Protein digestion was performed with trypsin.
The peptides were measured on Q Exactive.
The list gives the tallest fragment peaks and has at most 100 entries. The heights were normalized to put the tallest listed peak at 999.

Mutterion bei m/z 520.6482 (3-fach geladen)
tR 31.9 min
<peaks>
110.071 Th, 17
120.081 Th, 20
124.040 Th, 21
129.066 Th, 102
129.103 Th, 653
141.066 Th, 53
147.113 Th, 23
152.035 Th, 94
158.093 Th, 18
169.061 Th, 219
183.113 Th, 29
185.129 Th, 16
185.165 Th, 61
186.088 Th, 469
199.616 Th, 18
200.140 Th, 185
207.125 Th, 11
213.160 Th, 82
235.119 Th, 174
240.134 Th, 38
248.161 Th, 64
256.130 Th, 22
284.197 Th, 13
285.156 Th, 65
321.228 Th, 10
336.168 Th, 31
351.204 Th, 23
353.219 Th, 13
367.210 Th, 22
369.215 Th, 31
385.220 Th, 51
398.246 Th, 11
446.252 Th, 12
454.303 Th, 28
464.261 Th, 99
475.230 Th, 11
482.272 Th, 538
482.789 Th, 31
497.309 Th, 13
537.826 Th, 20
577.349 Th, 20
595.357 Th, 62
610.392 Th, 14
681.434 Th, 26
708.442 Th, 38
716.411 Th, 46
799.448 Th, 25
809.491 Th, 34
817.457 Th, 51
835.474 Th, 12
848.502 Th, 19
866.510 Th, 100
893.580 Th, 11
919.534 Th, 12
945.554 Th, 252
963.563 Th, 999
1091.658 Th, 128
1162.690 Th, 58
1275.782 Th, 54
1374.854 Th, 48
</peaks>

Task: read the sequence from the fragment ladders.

Precursor record: m/z 520.6482 | charge 3+ | neutral mass 1558.923 Da.

y ions: C-terminus first, starting mass water plus a proton (19.018):
y1 147.113: +128.095 = K
y2 248.161: +101.048 = T
y3 385.220: +137.059 = H
y4 482.272: +97.052 = P
y5 595.357: +113.085 = L/I
y6 708.442: +113.085 = L/I
y7 809.491: +101.049 = T
y8 866.510: +57.019 = G
y9 963.563: +97.053 = P
y10 1091.658: +128.095 = K
y11 1162.690: +71.032 = A
y12 1275.782: +113.092 = L/I
y13 1374.854: +99.072 = V
From the last y ion to the whole peptide (MH+): 185.08 = a gap, perhaps A + N, or G + Q

b ladder (N-terminus first), start = proton (1.007):
b2 186.088: +185.081 = a gap, perhaps A + N, or G + Q
b3 285.156: +99.068 = V

That gives <185.081>VLAKPGTLLPHTK; these steps do not settle the rest. L = Leu or Ile.

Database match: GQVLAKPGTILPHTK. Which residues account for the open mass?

- GQ: calculated 185.080, observed 185.081
Peptide mass: 1558.920 Da (calculated).

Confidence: 99%
Matched peaks:
mz,ion
110.071,imm. H
129.103,y1-H2O
147.113,y1
158.093,a2
169.061,b2-NH3
185.129,int(LA)
185.165,int(VL-CO)
186.088,b2
200.140,int(AK)
207.125,int(PH-CO)
213.160,int(VL)
235.119,int(PH)
248.161,y2
256.130,int(PGT)
284.197,int(VLA)
285.156,b3
336.168,int(PHT)
367.210,y3-H2O
369.215,int(PGTI)
385.220,y3
464.261,y4-H2O
482.272,y4
577.349,y5-H2O
595.357,y5
708.442,y6
809.491,y7
835.474,b9-NH3
848.502,y8-H2O
866.510,y8
945.554,y9-H2O
963.563,y9
1091.658,y10
1162.690,y11
1275.782,y12
1374.854,y13